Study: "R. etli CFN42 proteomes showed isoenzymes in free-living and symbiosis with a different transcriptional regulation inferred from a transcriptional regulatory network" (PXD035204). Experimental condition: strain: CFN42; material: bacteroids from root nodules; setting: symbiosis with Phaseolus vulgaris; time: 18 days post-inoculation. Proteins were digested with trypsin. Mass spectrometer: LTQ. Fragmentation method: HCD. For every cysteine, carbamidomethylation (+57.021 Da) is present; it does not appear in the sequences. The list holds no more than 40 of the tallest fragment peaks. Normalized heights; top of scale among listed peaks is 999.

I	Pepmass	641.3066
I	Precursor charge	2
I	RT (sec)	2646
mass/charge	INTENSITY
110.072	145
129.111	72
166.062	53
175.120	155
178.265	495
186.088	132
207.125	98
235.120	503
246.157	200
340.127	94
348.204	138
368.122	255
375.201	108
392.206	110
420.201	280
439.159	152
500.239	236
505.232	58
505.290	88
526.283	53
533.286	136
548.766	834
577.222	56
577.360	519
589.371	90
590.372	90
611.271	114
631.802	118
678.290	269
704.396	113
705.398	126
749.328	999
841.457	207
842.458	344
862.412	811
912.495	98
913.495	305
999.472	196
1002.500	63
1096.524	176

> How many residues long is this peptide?
Its length is 12 residues.

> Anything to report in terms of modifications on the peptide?
Modifications to report: none.

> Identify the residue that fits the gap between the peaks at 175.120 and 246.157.
Spacing 71.037 -> alanine (A), residue mass 71.037.

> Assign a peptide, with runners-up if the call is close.
ANPHIAGMDEAR (very strong, 99%)

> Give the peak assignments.
y7 (749.328), y10^2 (548.766), y8 (862.412), PH internal (235.120), b4 (420.201), y6 (678.290), y9^2 (500.239), y2 (246.157), y9 (999.472), y10 (1096.524), y1 (175.120), imm H (110.072), PHI internal (348.204), b5 (533.286), b2 (186.088), a4 (392.206), y3 (375.201), PH-CO internal (207.125), a5 (505.290)